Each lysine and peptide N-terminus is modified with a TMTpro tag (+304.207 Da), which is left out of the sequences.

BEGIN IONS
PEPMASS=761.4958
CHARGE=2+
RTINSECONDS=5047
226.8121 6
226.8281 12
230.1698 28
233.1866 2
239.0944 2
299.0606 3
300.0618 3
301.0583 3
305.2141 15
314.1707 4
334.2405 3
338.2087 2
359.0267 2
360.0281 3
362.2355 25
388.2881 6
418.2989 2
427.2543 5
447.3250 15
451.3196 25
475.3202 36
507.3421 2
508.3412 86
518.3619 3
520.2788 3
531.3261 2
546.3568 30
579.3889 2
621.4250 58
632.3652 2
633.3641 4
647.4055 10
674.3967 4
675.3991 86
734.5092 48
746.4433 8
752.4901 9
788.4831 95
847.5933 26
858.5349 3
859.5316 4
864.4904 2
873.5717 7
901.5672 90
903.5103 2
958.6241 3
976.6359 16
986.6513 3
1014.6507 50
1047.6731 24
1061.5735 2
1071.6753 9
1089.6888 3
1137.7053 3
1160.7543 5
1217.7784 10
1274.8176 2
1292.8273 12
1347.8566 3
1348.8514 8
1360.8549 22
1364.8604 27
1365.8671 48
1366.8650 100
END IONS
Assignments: y1 +K = 451.3196, y2 +G = 508.3412, y3 +I = 621.4250, y4 +I = 734.5092, y5 +I = 847.5933, y6 +E = 976.6359, y7 +A = 1047.6731, y8 +I = 1160.7543, b1 +G = 362.2355, b2 +I = 475.3202, b3 +A = 546.3568, b4 +E = 675.3991, b5 +I = 788.4831, b6 +I = 901.5672, b7 +I = 1014.6507, b8 +G = 1071.6753, y6-H2O = 958.6241, a1 = 334.2405, a2 = 447.3250, a3 = 518.3619, a4 = 647.4055, a6 = 873.5717, a7 = 986.6513, prec-H2O++ = 752.4901, IAE internal = 314.1707, IAEI internal = 427.2543, whole tag = 305.2141
Shortlist:
* GIAEIIIGK (prob. 99%)
Mods: only the fixed ones
Molecular formula: C58[13C]14H126N12[15N]4O18
Share of listed intensity explained: 69%
Measured neutral mass: 1520.977 Da

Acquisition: Digestion of the proteins employed trypsin. The measurements were made on Orbitrap Fusion Lumos.